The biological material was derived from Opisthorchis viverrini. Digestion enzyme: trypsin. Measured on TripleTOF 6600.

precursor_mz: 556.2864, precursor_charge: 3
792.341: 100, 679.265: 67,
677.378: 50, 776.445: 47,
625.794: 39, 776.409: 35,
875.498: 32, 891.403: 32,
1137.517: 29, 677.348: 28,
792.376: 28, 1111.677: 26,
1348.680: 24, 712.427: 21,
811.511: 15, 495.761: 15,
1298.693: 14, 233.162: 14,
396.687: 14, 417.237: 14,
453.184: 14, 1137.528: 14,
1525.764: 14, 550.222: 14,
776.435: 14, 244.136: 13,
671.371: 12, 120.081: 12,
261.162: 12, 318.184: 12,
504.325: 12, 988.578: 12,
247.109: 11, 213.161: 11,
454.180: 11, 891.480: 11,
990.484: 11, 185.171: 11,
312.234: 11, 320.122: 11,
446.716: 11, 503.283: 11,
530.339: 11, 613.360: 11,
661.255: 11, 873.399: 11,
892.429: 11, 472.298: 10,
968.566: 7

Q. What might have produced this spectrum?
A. {"EHADPEIVVM[Oxidation]LVGNK": "98%"}

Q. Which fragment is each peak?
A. [(213.161, "internal-IV"), (247.109, "internal-VM[Oxidation]"), (396.687, "b7++"), (417.237, "y4"), (530.339, "y5"), (550.222, "b5"), (613.360, "y6-CH4SO"), (661.255, "b6-H2O"), (677.378, "y6"), (679.265, "b6"), (712.427, "y7-CH4SO"), (776.435, "y7"), (792.341, "b7"), (873.399, "b8-H2O"), (875.498, "y8"), (891.403, "b8"), (988.578, "y9"), (990.484, "b9"), (1137.528, "b10")]

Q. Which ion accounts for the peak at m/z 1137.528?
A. Peak m/z 1137.528 -> b10: the first 10 residues (EHADPEIVVM), charge 1+.

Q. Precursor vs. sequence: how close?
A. theoretical_mz=556.2871; error=-1.3 ppm.